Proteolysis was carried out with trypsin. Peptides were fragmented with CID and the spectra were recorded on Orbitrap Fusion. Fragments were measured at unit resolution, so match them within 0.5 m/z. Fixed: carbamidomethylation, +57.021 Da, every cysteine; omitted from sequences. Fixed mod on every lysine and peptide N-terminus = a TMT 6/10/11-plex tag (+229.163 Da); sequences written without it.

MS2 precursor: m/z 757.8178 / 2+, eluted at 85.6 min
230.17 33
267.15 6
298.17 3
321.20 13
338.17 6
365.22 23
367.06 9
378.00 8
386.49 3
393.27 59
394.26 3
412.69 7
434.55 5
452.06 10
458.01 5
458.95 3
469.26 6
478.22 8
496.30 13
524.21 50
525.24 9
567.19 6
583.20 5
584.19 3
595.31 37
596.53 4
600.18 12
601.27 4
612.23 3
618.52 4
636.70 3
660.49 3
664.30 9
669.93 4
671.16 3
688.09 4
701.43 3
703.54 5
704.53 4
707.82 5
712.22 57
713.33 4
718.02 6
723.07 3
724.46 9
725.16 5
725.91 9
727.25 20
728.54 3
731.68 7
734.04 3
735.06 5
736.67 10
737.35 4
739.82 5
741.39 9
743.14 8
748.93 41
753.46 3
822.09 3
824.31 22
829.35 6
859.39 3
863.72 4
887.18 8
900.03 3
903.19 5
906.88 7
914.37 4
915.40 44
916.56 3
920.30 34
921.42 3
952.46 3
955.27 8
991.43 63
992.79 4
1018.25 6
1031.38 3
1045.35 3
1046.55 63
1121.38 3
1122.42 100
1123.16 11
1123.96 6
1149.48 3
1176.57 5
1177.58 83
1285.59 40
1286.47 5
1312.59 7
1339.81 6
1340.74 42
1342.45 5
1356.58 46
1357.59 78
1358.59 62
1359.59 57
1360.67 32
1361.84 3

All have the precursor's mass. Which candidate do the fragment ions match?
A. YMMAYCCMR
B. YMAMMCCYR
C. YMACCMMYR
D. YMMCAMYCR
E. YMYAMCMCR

C, peptide YMACCMMYR.

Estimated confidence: 99%
Peak labels: 1122.42 [y8+], 1177.58 [b7+], 1046.55 [b6+], 991.43 [y7+], 393.27 [b1+], 524.21 [b2+], 915.40 [b5+], 1340.74 [b8+], 748.93 [parent-H2O++], 595.31 [b3+], 920.30 [y6+], 365.22 [a1+], 321.20 [y2-NH3+], 496.30 [a2+ or y7++], 600.18 [y4+], 525.24 [b2+ iso1], 338.17 [y2+], 469.26 [y3+], 583.20 [y4-NH3+], 737.35 [b4-H2O+], 601.27 [y4+ iso1], 916.56 [b5+ iso1], 921.42 [y6+ iso1], 394.26 [b1+ iso1]